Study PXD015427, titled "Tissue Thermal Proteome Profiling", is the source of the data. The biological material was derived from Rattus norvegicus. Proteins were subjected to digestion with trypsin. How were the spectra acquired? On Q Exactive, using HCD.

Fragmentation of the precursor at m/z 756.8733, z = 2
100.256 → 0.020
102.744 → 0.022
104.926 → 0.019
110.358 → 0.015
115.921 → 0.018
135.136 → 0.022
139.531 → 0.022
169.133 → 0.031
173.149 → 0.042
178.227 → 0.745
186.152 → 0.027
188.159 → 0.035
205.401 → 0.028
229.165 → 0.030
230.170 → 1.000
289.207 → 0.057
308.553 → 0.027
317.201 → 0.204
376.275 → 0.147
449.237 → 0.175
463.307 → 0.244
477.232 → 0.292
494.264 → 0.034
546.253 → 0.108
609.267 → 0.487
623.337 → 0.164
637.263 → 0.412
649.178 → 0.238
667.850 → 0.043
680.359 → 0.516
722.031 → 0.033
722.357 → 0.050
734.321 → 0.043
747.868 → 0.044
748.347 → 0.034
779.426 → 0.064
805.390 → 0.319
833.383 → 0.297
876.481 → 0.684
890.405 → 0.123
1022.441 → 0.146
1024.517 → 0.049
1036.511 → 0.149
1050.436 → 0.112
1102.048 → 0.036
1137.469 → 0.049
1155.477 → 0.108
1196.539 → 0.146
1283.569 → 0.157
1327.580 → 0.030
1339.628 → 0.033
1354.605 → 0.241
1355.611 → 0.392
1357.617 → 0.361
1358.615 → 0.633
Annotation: 376.275 is y1 +K[TMT6plex], 463.307 is y2 +S, 623.337 is y3 +C[Carbamidomethyl], 680.359 is y4 +G, 779.426 is y5 +V, 876.481 is y6 +P, 1036.511 is y7 +C[Carbamidomethyl], 1196.539 is y8 +C[Carbamidomethyl], 317.201 is b1 +[TMT6plex]-S, 477.232 is b2 +C[Carbamidomethyl], 637.263 is b3 +C[Carbamidomethyl], 734.321 is b4 +P, 833.383 is b5 +V, 890.405 is b6 +G, 1050.436 is b7 +C[Carbamidomethyl], 1137.469 is b8 +S, 289.207 is a1, 449.237 is a2, 609.267 is a3, 805.390 is a5, 1022.441 is a7, 747.868 is parent-H2O^2, 230.170 is cleaved tag
Best hit: [TMT6plex]-SC[Carbamidomethyl]C[Carbamidomethyl]PVGC[Carbamidomethyl]SK[TMT6plex] [99%]
Modified residues: a TMT 6/10/11-plex tag on the N-terminus, carbamidomethylation on C2, carbamidomethylation on C3, carbamidomethylation on C7 and a TMT 6/10/11-plex tag on K9; Molecular formula: C55[13C]8H107N15[15N]2O19S3; Calculated monoisotopic mass: 1511.7300 Da; Precursor error: +1.3 ppm; Share of listed intensity explained: 61%; Cleavages seen: 8 of 8; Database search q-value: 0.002; Measured neutral mass: 1511.732 Da